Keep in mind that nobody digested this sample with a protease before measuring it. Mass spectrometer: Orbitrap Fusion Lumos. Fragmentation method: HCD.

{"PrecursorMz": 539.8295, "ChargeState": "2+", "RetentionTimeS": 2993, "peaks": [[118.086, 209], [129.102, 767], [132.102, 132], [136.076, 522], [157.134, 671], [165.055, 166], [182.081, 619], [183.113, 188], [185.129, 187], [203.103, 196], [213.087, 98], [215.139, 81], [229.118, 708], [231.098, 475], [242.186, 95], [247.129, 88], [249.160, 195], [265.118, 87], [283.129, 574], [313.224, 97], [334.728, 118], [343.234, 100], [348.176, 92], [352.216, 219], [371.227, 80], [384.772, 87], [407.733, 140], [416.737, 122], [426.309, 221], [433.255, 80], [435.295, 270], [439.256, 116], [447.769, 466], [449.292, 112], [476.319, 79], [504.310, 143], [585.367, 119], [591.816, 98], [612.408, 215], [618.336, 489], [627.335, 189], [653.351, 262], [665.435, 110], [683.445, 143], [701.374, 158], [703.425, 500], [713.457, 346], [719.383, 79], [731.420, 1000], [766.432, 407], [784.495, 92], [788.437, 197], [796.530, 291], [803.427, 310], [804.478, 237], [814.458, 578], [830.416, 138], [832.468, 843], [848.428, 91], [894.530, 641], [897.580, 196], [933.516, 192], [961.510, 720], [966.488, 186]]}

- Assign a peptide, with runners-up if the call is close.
  ALKIKEITY
Probability: 0.99
Other candidates: n/a

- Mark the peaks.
  182.081 -> y1, 283.129 -> y2, 653.351 -> y5, 766.432 -> y6, 894.530 -> y7, 447.769 -> y7^2+, 504.310 -> y8^2+, 185.129 -> b2, 313.224 -> b3, 426.309 -> b4, 683.445 -> b6, 796.530 -> b7, 897.580 -> b8, 449.292 -> b8^2+, 265.118 -> y2-H2O, 439.256 -> y7-NH3^2+, 665.435 -> b6-H2O, 157.134 -> a2, 371.227 -> int(IKE), 136.076 -> Imm-Y
Probably co-isolated: YLRGGAITEV/2 at m/z 539.80, with 118.086 -> y1, 247.129 -> y2, 348.176 -> y3, 433.255 -> b3, 618.336 -> b6, 731.420 -> b7, 832.468 -> b8, 961.510 -> b9